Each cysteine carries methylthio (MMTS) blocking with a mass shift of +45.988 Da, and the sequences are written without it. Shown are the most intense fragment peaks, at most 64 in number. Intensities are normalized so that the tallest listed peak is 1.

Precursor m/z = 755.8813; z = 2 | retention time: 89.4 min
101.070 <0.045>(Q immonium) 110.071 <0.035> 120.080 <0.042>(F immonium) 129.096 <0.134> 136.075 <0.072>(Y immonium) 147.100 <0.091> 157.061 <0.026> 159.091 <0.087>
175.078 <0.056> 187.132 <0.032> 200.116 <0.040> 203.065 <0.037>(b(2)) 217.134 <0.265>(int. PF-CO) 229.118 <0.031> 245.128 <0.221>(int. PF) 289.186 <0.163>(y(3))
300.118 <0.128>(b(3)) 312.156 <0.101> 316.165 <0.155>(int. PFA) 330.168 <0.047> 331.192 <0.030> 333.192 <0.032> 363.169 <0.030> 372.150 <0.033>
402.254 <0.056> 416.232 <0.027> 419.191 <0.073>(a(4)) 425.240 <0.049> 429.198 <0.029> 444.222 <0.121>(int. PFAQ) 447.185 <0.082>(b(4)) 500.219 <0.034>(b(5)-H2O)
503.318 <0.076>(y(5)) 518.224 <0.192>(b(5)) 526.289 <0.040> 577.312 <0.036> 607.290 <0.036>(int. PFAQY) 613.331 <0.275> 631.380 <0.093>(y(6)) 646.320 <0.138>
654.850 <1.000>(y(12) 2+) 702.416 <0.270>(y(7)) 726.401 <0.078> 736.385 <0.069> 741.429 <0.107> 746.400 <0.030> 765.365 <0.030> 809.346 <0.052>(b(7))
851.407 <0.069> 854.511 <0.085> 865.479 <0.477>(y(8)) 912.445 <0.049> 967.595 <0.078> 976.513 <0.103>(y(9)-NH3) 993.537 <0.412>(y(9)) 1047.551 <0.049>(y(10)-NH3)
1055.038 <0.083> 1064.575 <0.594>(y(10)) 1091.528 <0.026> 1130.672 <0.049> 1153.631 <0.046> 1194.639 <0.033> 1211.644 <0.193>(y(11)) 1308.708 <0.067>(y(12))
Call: SDPFAQYAQTLAAK
Match probability: 99%
Not ruled out: -
PTMs: none
Chemical formula: C68H103N17O22
Monoisotopic mass: 1509.7464 Da
Precursor error: +1.1 ppm
Bond coverage: 9 of 13
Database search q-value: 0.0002
Order not shown by the fragments: S1-D2, T10-L11, A12-K14

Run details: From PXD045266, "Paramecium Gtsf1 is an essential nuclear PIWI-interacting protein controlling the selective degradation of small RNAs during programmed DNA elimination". Species: Paramecium triaurelia. Sample conditions: strain: 51; material: whole cells; time: about 1.5 h before onset of autogamy; extract: anti-FLAG immunoprecipitation. The digesting enzyme was trypsin. Tandem mass spectra were obtained on LTQ Orbitrap Elite.